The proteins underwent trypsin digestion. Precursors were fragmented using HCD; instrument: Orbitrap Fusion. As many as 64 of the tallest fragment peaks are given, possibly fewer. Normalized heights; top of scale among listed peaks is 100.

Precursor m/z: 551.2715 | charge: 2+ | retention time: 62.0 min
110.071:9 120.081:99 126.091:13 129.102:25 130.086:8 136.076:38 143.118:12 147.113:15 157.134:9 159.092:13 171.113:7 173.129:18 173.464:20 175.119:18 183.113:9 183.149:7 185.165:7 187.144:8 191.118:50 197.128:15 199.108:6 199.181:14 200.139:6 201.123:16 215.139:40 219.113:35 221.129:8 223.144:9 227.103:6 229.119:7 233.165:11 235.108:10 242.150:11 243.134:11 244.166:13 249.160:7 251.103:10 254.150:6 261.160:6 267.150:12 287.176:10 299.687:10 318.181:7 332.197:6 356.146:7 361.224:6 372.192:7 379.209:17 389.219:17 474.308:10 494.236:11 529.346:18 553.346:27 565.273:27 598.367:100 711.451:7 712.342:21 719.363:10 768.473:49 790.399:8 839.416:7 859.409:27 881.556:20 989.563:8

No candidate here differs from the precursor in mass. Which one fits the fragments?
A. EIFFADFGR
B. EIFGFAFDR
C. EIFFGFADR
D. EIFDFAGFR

EIFFADFGR, listed as A. Count of matched b and y ions: 7 for A, 4 for B, 5 for C and 5 for D.

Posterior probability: 99%
Explained peaks: 120.081 is immonium F, 175.119 is y1, 215.139 is a2, 243.134 is b2, 372.192 is b3-H2O, 379.209 is y3, 494.236 is y4, 565.273 is y5, 712.342 is y6, 859.409 is y7
Likely co-fragmented peptide: AFLGLPVGGIR (2+), giving 219.113 is b2, 332.197 is b3, 389.219 is b4, 598.367 is y6, 711.451 is y7, 768.473 is y8, 881.556 is y9